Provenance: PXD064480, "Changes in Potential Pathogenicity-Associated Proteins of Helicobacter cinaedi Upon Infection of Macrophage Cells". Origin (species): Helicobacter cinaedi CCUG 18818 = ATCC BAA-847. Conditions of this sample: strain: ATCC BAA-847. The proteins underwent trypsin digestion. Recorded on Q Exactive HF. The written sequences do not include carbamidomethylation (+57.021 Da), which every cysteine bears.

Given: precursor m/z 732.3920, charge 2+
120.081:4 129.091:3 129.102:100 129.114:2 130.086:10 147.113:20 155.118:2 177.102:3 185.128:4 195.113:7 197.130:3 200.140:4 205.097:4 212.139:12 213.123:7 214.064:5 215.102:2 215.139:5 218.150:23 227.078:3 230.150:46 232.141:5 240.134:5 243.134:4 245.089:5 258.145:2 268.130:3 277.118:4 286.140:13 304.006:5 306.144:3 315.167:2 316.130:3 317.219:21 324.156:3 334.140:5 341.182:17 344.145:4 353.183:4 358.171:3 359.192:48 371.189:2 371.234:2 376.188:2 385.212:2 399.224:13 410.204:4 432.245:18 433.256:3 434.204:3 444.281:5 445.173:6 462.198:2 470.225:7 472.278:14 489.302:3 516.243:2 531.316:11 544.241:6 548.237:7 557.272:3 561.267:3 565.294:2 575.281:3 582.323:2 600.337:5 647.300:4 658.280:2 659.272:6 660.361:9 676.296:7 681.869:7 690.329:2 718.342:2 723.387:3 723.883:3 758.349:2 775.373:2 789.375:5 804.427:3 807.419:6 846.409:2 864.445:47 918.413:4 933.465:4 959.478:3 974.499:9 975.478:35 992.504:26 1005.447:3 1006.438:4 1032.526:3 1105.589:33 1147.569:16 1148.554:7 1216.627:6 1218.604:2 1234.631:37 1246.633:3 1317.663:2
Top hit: TKEIQGFEVDVAK
Confidence: very high
Elemental formula: C65H106N16O22
Theoretical neutral mass: 1462.7668 Da
Precursor error: +1.8 ppm
Intensity explained: 78%
Backbone bonds with an ion: 12 of 12
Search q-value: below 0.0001
Source protein: Amino acid ABC transporter (HCBAA847_0936, A0AAI8QGW9)
Protein positions: 57-69
Species: Helicobacter cinaedi
Peak identities: y1 147.113, y2 218.150, y3 317.219, y4 432.245, y5 531.316, y6 660.361, y7 807.419, y8 864.445, y9 992.504, y10 1105.589, y11 1234.631, y12++ 681.869, b2 230.150, b3 359.192, b4 472.278, b5 600.337, b7 804.427, b8 933.465, b9 1032.526, b10 1147.569, b11 1246.633, b12 1317.663, y1-H2O 129.102, y1-NH3 130.086, y2-H2O 200.140, y9-H2O 974.499, y9-NH3 975.478, y11-H2O 1216.627, b2-H2O 212.139, b2-NH3 213.123, b3-H2O 341.182, b5-H2O 582.323, a4 444.281, p-H2O++ 723.387, p-NH3++ 723.883, int(GF-CO) 177.102, int(GF) 205.097, int(VD) 215.102, int(EI-CO) 215.139, int(KE-H2O) 240.134, int(EI) 243.134, int(KE) 258.145, int(FE) 277.118, int(DVA) 286.140, int(GFE-H2O) 316.130, int(GFE) 334.140, int(EVD) 344.145, int(FEV) 376.188, int(QGFE) 462.198, imm F 120.081